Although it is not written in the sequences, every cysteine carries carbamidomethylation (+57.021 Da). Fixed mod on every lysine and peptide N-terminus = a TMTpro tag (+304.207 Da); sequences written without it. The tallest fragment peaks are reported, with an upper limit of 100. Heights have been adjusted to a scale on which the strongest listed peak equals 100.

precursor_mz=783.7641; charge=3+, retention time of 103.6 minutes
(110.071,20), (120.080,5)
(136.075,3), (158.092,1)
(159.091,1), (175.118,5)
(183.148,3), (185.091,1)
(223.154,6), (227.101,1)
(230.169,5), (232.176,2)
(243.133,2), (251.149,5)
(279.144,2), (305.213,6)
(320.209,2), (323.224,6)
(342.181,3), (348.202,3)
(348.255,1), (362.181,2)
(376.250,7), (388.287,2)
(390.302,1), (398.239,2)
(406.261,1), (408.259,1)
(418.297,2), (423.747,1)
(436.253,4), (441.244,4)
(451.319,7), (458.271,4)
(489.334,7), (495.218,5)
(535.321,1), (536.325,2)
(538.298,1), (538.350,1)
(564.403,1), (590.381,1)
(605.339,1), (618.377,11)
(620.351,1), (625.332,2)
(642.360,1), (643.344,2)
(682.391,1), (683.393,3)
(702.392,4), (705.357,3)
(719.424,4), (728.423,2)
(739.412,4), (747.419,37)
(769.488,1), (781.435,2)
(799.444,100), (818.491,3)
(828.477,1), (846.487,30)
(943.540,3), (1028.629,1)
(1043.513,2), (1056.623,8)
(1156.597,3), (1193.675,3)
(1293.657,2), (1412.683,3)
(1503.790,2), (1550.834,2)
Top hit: ALEEVPIHIEDPPFPSVR, probability 0.99
Formula: C102[13C]7H170N24[15N]2O31
Calculated monoisotopic mass: 2348.2701 Da
Precursor mass error: +0.2 ppm
Matched intensity: 81%
Bonds covered: 14 of 17
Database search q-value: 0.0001
From protein: F-actin-uncapping protein LRRC16A (Carmil1, Q6EDY6)
Position in protein: 949-966
Organism: Mus musculus
Observed mass: 2348.270 Da
Order not shown by the fragments: E10-D11, P15-V17
Annotated peaks: immonium H (110.071) | immonium F (120.080) | y1-NH3 (158.092) | y1 (175.118) | internal PS (185.091) | internal IH-CO (223.154) | internal LE (243.133) | internal IH (251.149) | intact tag (305.213) | internal PPF (342.181) | internal PIH (348.202) | a1 (348.255) | b1 (376.250) | y4-NH3 (441.244) | y4 (458.271) | b2 (489.334) | internal HIED (495.218) | a3 (590.381) | y5 (605.339) | b3 (618.377) | internal PPFPSV (625.332) | y6 (702.392) | internal PIHIED (705.357) | a4 (719.424) | b4 (747.419) | y7-H2O (781.435) | y7 (799.444) | a5 (818.491) | b5-H2O (828.477) | b5 (846.487) | b6 (943.540) | a7 (1028.629) | y9 (1043.513) | b7 (1056.623) | y10 (1156.597) | b8 (1193.675) | y11 (1293.657) | y13 (1503.790) | b11 (1550.834)

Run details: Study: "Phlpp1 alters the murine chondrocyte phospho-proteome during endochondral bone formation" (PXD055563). Source species: Mus musculus. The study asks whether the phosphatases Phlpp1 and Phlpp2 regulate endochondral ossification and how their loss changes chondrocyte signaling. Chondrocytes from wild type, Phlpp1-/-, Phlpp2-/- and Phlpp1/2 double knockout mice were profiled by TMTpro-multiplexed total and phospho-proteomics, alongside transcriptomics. Conditions of this sample: material: chondrocytes; extract: total protein (unenriched); fraction: 10. Protease for the digest: trypsin. The mass spectrometer was Orbitrap Fusion Lumos.